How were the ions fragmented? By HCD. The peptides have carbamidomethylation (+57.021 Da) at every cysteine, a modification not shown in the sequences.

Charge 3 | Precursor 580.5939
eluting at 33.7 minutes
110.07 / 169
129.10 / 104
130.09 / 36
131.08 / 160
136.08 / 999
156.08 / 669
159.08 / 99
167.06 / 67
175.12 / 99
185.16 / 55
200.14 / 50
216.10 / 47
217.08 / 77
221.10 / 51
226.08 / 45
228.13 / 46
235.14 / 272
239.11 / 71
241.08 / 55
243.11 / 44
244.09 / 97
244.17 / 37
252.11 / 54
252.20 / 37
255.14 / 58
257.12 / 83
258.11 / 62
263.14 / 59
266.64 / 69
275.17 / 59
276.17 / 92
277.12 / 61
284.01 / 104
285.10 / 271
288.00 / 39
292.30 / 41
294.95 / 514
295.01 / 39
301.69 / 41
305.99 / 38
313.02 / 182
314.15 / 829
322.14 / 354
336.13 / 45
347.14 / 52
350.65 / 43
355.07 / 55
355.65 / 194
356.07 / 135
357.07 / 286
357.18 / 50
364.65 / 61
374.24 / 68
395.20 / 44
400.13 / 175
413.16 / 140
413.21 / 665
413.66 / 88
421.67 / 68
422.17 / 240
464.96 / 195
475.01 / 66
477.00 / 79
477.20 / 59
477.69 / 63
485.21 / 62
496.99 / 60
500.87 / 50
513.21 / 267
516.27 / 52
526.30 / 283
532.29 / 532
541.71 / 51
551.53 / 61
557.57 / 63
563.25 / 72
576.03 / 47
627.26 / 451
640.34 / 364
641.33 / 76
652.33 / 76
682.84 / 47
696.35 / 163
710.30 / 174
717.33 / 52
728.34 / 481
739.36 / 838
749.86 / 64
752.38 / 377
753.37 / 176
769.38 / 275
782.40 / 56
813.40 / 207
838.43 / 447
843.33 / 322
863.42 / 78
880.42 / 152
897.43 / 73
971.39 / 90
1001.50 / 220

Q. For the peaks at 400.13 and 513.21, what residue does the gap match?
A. Subtraction gives 113.08, which matches the residue mass of leucine or isoleucine (L/I) (113.08).

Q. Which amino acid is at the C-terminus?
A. Histidine [H].

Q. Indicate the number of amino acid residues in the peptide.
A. Peptide length = 15 residues.

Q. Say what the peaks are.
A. 314.15 (y3) | 156.08 (y1) | 413.21 (y4) | 728.34 (y13++) | 627.26 (b5) | 640.34 (y6) | 843.33 (b7) | 526.30 (y5) | 769.38 (y7) | 285.10 (b2) | 513.21 (b4) | 422.17 (b7++) | 355.65 (b6-H2O++) | 400.13 (b3) | 710.30 (b6-H2O) | 110.07 (imm H) | 131.08 (internal GT-CO) | 880.42 (y8-NH3) | 413.16 (b7-H2O++) | 159.08 (internal GT) | 244.09 (internal DQ) | 971.39 (b8) | 413.66 (b7-NH3++) | 257.12 (y2) | 217.08 (internal TD) | 897.43 (y8) | 239.11 (y2-H2O) | 477.69 (b8-NH3++) | 258.11 (internal QE) | 364.65 (b6++) | 477.20 (b8-H2O++) | 541.71 (b9-H2O++) | 221.10 (b2-CH4SO) | 200.14 (internal LN-CO) | 357.18 (internal ENL) | 216.10 (internal NT) | 228.13 (internal LN) | 336.13 (b3-CH4SO) | 395.20 (y4-H2O)

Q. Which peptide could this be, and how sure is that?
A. M[Oxidation]HDLNTDQENLVGTH
Conf.: 99%
Runners-up: none

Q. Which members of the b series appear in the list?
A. b2, b3, b4, b5, b6, b7 and b8.

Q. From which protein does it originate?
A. Mitotic checkpoint protein BUB3 (BUB3, O43684), residues 81 to 95.